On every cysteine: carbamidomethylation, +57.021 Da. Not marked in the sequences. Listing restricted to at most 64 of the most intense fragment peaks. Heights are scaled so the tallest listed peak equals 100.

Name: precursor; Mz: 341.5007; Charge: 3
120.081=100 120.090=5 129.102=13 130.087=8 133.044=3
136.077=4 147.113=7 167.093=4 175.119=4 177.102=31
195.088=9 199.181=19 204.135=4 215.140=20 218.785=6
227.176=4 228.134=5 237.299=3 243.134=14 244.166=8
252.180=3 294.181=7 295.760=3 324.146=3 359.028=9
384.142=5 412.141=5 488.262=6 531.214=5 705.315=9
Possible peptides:
* GFLGCGHFK (0.98)
PTMs: only the fixed ones
Monoisotopic mass: 1021.4804 Da
Mass error: -0.1 ppm
Backbone bonds with an ion: 4 of 8
Protein: Uracil-DNA glycosylase (ung, B4F058)
Stretches of unproven order: G1-L3, G4-C5, G6-H7
Fragment annotation:
120.081=100(F immonium) 120.090=5(?) 129.102=13(y1-H2O) 130.087=8(y1-NH3) 133.044=3(C(cam) immonium)
136.077=4(?) 147.113=7(y1) 167.093=4(int. GH-CO) 175.119=4(?) 177.102=31(a2)
195.088=9(int. GH) 199.181=19(?) 204.135=4(?) 215.140=20(?) 218.785=6(?)
227.176=4(?) 228.134=5(?) 237.299=3(?) 243.134=14(?) 244.166=8(?)
252.180=3(?) 294.181=7(y2) 295.760=3(?) 324.146=3(?) 359.028=9(?)
384.142=5(?) 412.141=5(int. GCGH) 488.262=6(y4) 531.214=5(?) 705.315=9(y6)

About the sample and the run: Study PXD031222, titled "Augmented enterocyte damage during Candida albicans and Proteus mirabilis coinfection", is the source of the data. Organisms in this study: Candida albicans and Proteus mirabilis HI4320. Sample conditions: strain: HI4320; medium: KBM cell culture medium; treatment: none (unconditioned medium); time: 5 h. Digested with trypsin. The instrument used was Q Exactive HF.